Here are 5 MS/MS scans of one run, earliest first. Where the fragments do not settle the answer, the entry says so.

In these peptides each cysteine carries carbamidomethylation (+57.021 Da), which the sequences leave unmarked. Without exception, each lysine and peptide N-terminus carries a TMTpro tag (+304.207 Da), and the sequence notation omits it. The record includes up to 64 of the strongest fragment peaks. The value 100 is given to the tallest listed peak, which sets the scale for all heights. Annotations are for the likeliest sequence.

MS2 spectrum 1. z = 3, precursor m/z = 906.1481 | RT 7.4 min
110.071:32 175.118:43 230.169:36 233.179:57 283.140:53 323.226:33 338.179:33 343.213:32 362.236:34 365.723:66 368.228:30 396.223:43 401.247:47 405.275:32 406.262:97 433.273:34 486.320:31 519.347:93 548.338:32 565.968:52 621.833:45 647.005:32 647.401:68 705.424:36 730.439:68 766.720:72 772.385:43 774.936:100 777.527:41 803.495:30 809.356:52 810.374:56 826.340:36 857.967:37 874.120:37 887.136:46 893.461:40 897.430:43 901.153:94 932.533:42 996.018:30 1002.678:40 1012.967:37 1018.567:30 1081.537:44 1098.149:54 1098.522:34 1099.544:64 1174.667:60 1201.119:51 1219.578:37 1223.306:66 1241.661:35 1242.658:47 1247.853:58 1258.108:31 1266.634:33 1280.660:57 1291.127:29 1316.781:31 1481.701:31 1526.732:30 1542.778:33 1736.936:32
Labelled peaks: no ion series assigned
Putative peptide: unidentified

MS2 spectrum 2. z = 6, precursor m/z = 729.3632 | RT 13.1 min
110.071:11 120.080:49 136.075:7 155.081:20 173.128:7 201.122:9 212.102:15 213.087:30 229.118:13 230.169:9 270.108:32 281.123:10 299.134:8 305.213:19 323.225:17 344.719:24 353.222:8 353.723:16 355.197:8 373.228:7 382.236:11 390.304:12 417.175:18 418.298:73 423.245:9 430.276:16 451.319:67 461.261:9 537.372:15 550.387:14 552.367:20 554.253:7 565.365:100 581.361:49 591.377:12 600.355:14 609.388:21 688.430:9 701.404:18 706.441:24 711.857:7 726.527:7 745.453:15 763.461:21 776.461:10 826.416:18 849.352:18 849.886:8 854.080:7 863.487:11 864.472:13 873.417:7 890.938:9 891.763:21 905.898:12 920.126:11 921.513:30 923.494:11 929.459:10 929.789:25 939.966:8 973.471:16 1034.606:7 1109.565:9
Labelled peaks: no ion series assigned
Putative peptide: unidentified

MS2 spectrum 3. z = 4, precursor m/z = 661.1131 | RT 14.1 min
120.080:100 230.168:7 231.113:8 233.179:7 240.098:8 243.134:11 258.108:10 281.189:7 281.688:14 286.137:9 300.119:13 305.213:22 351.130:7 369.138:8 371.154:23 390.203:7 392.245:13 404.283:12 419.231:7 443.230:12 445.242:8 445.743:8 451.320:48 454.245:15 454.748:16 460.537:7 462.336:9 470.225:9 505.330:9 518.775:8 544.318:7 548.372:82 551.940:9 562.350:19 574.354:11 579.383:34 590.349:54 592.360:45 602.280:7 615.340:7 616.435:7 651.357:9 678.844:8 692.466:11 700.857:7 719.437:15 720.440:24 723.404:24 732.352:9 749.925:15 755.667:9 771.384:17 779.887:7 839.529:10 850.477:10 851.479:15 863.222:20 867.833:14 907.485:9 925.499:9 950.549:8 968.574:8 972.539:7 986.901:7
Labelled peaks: no ion series assigned
Putative peptide: none found

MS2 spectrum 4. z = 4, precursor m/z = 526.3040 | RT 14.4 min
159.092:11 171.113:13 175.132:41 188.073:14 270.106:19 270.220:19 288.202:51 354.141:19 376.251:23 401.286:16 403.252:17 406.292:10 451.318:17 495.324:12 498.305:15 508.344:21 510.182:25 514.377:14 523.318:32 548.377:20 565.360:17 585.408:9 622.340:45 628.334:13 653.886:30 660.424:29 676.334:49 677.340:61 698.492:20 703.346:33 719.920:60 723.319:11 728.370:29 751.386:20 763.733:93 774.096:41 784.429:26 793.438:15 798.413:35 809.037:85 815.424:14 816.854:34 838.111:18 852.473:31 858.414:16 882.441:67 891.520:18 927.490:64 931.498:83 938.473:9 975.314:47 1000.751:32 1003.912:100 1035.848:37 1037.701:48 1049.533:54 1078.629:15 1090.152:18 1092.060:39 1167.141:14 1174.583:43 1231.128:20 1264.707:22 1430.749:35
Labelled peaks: no ion series assigned
Putative peptide: no peptide assigned

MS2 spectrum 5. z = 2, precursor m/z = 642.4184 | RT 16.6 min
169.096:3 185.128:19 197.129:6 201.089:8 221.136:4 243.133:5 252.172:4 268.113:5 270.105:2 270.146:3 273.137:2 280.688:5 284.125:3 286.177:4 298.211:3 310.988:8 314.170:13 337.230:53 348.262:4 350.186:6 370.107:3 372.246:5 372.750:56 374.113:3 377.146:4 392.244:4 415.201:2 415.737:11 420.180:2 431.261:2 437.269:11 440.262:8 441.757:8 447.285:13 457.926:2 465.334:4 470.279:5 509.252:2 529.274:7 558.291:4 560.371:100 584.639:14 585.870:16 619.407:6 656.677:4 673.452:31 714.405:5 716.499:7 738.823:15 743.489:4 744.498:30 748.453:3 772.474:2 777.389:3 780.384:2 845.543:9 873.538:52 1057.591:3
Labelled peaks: no ion series assigned
Putative peptide: no reliable match

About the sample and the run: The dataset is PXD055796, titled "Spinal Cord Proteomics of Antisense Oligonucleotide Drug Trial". The analysed material came from Homo sapiens. The digestion used trypsin. Setup: Orbitrap Astral, HCD.